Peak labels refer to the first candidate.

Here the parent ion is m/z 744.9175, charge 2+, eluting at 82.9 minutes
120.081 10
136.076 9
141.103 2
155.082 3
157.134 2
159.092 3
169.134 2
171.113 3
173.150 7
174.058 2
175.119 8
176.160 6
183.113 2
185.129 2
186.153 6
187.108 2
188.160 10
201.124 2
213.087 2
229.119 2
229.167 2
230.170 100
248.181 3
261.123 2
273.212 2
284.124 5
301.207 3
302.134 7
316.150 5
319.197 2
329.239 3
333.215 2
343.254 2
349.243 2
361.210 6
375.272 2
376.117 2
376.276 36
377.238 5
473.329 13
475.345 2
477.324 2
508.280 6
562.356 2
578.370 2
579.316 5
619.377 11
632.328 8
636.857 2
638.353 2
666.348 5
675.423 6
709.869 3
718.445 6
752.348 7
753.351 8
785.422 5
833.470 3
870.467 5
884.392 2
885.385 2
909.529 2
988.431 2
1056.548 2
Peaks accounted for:
159.092  imm W
187.108  b2+
230.170  whole tag
284.124  b3-H2O+
302.134  b3+
316.150  int. SDL
376.276  y1+
562.356  y2+
619.377  y3+
638.353  b7-H2O+
718.445  y4+
833.470  y5+
Call: VSDLAGLDVGWK[TMT6plex], probability 0.95
Mass error: +1.2 ppm
Share of listed intensity explained: 47%
Bond coverage: 7 of 11
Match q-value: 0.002
Taxon: Mus musculus
Likely interfering peptide: [TMT6plex]-MFASFPTTK[TMT6plex]/2 at m/z 744.42, with y2+ 477.324, b2+ 508.280, y3+ 578.370, b3+ 579.316, b4+ 666.348, y4+ 675.423, y6+ 909.529

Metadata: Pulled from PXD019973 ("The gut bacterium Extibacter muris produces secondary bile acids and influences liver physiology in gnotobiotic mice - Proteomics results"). In terms of species, the sample is from Mus musculus. The sample: material: liver. The protease used was trypsin. Spectrometer: Q Exactive HF.